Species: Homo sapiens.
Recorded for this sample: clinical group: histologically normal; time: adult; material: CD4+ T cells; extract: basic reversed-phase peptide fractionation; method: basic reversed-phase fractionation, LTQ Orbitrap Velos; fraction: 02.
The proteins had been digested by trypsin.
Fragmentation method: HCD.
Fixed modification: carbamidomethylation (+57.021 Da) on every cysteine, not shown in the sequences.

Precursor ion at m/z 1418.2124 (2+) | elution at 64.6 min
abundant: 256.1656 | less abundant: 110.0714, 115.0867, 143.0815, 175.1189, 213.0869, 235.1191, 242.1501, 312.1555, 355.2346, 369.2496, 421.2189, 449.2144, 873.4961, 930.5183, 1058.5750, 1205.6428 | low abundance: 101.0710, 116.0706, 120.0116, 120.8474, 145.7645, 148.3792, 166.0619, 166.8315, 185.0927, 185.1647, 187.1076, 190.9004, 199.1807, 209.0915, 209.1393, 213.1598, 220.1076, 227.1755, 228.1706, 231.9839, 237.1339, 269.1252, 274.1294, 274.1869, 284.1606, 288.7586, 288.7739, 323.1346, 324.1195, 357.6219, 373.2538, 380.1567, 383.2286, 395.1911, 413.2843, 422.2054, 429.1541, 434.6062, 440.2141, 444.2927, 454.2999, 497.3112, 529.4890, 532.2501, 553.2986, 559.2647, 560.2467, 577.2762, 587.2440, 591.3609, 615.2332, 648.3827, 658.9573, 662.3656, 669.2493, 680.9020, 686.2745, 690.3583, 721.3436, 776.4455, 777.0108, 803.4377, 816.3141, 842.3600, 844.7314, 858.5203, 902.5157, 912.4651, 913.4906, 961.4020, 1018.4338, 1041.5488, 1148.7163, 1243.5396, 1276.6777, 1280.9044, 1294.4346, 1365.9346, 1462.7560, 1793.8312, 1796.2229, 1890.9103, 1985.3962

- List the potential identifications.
  (+43.01)-VILQPDVHPGNCWAFQGPQGFAVVR
Match confidence: near certain

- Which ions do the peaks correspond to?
  256.1656,b2
369.2496,b3
110.0714,H immonium
143.0815,b1
930.5183,y9
449.2144,int PDVH
115.0867,a1
175.1189,y1
873.4961,y8
312.1555,int PDV
355.2346,int ILQ
242.1501,int LQ
213.0869,int PD
235.1191,int HP
1205.6428,y11
1058.5750,y10
228.1706,a2
199.1807,int IL-CO
227.1755,int IL
1890.9103,y17
648.3827,y6
444.2927,y4
1276.6777,y12
237.1339,int VH
686.2745,int PGNCWA
209.1393,int VH-CO
274.1869,y2
440.2141,int QPDV
1462.7560,y13
269.1252,int PGN
913.4906,y9-NH3
101.0710,Q immonium
429.1541,int PGNC
1041.5488,y10-NH3
615.2332,int PGNCW
591.3609,y5
497.3112,b4
185.0927,int PD-CO
373.2538,y3
776.4455,y7

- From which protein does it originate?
  SUN domain-containing protein 2 (SUN2, Q9UH99), residues 590 to 614.